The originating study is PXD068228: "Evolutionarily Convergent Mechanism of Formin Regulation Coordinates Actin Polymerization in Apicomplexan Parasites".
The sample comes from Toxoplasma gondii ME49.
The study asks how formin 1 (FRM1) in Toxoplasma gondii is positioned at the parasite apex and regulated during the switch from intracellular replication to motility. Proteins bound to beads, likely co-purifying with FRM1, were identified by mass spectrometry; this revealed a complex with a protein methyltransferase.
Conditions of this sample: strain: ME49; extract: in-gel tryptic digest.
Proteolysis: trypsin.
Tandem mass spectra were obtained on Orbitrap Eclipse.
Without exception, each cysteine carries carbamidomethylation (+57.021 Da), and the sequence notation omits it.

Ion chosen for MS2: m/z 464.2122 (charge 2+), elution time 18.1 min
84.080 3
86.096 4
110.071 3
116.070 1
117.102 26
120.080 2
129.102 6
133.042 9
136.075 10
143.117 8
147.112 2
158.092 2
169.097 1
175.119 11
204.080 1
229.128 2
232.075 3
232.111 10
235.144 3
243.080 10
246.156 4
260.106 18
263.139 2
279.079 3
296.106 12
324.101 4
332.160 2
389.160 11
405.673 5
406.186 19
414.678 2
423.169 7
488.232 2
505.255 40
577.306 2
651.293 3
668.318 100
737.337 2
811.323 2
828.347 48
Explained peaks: 175.12 (y1 +R) | 246.16 (y2 +A) | 406.19 (y3 +C) | 505.26 (y4 +V) | 668.32 (y5 +Y) | 828.35 (y6 +C) | 414.68 (y6++) | 260.11 (b2 +VC) | 423.17 (b3 +Y) | 158.09 (y1-NH3) | 229.13 (y2-NH3) | 389.16 (y3-NH3) | 488.23 (y4-NH3) | 651.29 (y5-NH3) | 811.32 (y6-NH3) | 232.11 (a2) | 204.08 (int CA-CO) | 232.08 (int CA) | 235.14 (int YV-CO) | 263.14 (int YV) | 296.11 (int CY-CO) | 324.10 (int CY) | 133.04 (C(cam) immonium) | 136.08 (Y immonium)
Best hit: VCYVCAR
Confidence in the match: very strong, 99%
Next best: none in contention
PTMs: only the fixed ones
Chemical formula: C38H62N12O11S2
Calculated monoisotopic mass: 926.4102 Da
Precursor mass error: -0.4 ppm
Intensity explained: 80%
Cleavages seen: 6 of 6
From protein: SAG-related sequence SRS44 (SRS44, S8EZL1)
Residues: 485-491
Species: Toxoplasma gondii